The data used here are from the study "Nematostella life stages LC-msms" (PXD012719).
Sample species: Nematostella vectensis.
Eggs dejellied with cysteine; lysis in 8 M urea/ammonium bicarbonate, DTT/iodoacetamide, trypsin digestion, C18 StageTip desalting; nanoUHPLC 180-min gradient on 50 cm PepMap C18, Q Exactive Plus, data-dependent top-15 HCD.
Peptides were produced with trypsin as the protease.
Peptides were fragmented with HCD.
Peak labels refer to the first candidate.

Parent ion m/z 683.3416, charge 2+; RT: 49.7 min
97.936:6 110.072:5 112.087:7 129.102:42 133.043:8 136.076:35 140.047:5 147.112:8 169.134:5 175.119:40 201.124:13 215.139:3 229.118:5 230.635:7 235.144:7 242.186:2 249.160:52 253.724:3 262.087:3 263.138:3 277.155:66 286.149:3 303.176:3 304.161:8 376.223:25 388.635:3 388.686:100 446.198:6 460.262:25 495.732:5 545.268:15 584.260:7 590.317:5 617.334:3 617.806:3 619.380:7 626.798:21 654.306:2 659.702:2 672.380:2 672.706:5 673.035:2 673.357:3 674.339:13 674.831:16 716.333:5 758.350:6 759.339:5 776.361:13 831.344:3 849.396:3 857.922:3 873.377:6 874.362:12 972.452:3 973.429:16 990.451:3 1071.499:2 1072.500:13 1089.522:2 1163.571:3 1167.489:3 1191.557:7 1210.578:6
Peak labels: y(1)+ at 175.119 | y(2)+ at 304.161 | y(3)+ at 460.262 | y(6)+ at 776.361 | y(6)++ at 388.686 | y(7)++ at 446.198 | y(8)+ at 990.451 | y(8)++ at 495.732 | y(9)+ at 1089.522 | y(9)++ at 545.268 | y(10)++ at 626.798 | b(2)+ at 277.155 | b(3)+ at 376.223 | b(5)+ at 590.317 | b(10)+ at 1191.557 | y(2)-H2O+ at 286.149 | y(6)-H2O+ at 758.350 | y(6)-NH3+ at 759.339 | y(7)-H2O+ at 873.377 | y(7)-NH3+ at 874.362 | y(8)-H2O+ at 972.452 | y(8)-NH3+ at 973.429 | y(9)-NH3+ at 1072.500 | a(2)+ at 249.160 | a(10)+ at 1163.571 | p-H2O++ at 674.339 | p-NH3++ at 674.831 | int YV-CO at 235.144 | int YV at 263.138 | imm. R-NH3 at 112.087 | imm. Y at 136.076
Proposed peptides: {"IYVVDSNDRER": 0.99}
Precursor mass error: +0.2 ppm
Explained intensity: 75%
Cleavages seen: 8 of 10
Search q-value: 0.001
Specificity: one end was not made by the enzyme
Order not fixed by the main ion series: S6-D8